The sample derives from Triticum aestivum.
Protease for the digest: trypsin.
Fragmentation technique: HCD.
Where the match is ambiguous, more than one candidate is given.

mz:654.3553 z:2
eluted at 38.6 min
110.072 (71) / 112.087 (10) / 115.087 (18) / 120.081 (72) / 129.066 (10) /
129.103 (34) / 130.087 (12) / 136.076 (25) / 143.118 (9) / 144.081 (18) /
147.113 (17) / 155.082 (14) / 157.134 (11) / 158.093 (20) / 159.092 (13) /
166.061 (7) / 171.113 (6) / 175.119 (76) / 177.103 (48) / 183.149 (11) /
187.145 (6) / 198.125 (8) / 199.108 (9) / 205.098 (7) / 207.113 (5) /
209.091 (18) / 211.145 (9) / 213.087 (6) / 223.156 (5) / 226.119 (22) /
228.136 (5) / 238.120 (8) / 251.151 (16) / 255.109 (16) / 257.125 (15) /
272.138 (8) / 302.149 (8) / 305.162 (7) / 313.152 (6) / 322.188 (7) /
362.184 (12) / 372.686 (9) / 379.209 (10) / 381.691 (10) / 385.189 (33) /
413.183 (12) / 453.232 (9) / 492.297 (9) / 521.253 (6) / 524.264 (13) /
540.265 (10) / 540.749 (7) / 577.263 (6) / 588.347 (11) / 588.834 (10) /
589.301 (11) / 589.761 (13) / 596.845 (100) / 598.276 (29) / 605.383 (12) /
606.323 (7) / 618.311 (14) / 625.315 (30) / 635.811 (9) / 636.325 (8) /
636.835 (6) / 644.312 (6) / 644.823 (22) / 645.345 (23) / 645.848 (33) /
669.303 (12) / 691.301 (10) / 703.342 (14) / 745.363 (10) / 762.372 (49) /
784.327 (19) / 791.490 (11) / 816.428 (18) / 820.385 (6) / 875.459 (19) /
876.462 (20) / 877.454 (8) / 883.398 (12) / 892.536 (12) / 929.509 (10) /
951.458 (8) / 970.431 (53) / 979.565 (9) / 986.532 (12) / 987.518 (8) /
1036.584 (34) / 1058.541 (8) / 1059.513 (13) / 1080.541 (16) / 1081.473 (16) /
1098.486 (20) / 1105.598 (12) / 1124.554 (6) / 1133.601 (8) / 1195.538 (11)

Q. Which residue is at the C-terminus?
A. Arginine, written R.

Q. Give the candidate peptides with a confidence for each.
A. DRGSTSVLLGFR (prob. 0.99)

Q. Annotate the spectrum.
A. 175.119 = y1, 322.188 = y2, 379.209 = y3, 492.297 = y4, 605.383 = y5, 791.490 = y7, 892.536 = y8, 979.565 = y9, 1036.584 = y10, 596.845 = y11 2+, 272.138 = b2, 703.342 = b7, 816.428 = b8, 929.509 = b9, 986.532 = b10, 1133.601 = b11, 158.093 = y1-NH3, 305.162 = y2-NH3, 362.184 = y3-NH3, 588.347 = y5-NH3, 255.109 = b2-NH3, 645.848 = precursor-NH3 2+, 112.087 = R-NH3 immonium, 120.081 = F immonium
Likely interfering peptide: IGGAPPPSGGLPGTLNSDEAR [z=3] - 171.113 = b2, 228.136 = b3, 577.263 = y5, 691.301 = y6, 1059.513 = y10